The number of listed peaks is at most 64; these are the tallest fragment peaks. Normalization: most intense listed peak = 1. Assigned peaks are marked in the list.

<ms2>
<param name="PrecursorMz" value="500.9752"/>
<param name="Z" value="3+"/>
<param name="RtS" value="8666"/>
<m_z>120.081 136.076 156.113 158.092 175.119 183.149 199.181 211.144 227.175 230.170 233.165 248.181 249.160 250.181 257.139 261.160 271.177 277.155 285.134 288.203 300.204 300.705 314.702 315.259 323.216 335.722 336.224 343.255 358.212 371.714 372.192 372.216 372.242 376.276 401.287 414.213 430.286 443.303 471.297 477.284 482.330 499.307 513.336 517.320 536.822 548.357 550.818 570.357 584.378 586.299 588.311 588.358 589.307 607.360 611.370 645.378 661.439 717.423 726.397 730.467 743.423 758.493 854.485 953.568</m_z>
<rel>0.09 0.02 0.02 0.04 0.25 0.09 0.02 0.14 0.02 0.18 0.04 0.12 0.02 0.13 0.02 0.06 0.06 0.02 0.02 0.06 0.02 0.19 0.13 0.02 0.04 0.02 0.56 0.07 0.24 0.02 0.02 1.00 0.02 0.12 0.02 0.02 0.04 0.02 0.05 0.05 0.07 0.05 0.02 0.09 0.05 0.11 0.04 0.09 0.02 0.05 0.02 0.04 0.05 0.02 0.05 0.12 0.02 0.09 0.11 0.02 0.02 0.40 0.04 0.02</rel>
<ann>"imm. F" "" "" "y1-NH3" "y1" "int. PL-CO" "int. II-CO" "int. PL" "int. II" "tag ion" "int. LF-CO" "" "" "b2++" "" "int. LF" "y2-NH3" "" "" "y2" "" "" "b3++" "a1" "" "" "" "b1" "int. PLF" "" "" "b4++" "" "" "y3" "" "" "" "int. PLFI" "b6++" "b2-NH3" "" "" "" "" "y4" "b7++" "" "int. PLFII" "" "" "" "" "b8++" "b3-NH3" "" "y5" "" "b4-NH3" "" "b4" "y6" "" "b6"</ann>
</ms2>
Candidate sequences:
  (+229.16)-IREDPLFIIR (high)
Modified residues: a TMT 6/10/11-plex tag on the N-terminus
Formula: C67[13C]4H118N17[15N]O17
Backbone bonds with an ion: 9 of 9
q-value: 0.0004
Measured neutral mass: 1499.904 Da
Order taken from the database: none

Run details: Species: Homo sapiens. Sample conditions: material: lung tissue; clinical group: never-smoker lung adenocarcinoma without EGFR or ALK alteration; extract: tryptic peptides, high-pH reversed-phase fraction, global proteome; fraction: 6. Enzyme: trypsin. Fragmentation: HCD; instrument: Q Exactive.